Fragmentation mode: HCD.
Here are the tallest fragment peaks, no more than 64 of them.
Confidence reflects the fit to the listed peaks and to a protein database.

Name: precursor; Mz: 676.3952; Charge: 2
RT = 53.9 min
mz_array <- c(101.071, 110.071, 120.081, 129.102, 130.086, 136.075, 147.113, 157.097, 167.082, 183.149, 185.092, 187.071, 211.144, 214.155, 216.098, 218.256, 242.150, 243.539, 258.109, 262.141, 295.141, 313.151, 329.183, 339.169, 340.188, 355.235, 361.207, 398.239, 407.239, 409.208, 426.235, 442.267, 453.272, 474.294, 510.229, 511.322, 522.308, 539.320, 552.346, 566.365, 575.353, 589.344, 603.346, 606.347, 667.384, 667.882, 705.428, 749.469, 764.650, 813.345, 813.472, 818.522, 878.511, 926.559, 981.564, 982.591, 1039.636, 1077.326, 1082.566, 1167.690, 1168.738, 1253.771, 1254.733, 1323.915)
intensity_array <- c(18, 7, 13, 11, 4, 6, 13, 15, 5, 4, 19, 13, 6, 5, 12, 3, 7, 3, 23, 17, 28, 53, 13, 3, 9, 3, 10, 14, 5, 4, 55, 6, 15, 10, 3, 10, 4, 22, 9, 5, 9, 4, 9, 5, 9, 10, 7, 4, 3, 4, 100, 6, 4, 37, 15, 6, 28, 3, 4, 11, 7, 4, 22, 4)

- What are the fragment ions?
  {"147.113": "y1", "262.141": "y2", "361.207": "y3", "474.294": "y4", "603.346": "y5", "813.472": "y7", "407.239": "y7^2+", "926.559": "y8", "1039.636": "y9", "1167.690": "y10", "1254.733": "y11", "185.092": "b2", "313.151": "b3", "426.235": "b4", "539.320": "b5", "749.469": "b7", "878.511": "b8", "129.102": "y1-H2O", "130.086": "y1-NH3", "398.239": "y7-H2O^2+", "511.322": "y9-H2O^2+", "575.353": "y10-H2O^2+", "167.082": "b2-H2O", "295.141": "b3-H2O", "409.208": "b4-NH3", "157.097": "a2", "667.384": "precursor-H2O^2+", "667.882": "precursor-NH3^2+", "183.149": "internal-LP-CO", "211.144": "internal-LP", "214.155": "internal-QL-CO", "216.098": "internal-SQ", "242.150": "internal-QL", "329.183": "internal-SQL", "340.188": "internal-PLE", "355.235": "internal-QLL", "442.267": "internal-SQLL", "453.272": "internal-LPLE", "101.071": "Q immonium"}

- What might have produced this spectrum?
  PSQLLPLELVDK (99%)

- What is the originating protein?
  U6 snRNA-associated Sm-like protein LSm5 (LSM5, Q9Y4Y9), residues 9 to 20.

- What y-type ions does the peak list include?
  y1, y2, y3, y4, y5, y7, y8, y9, y10 and y11.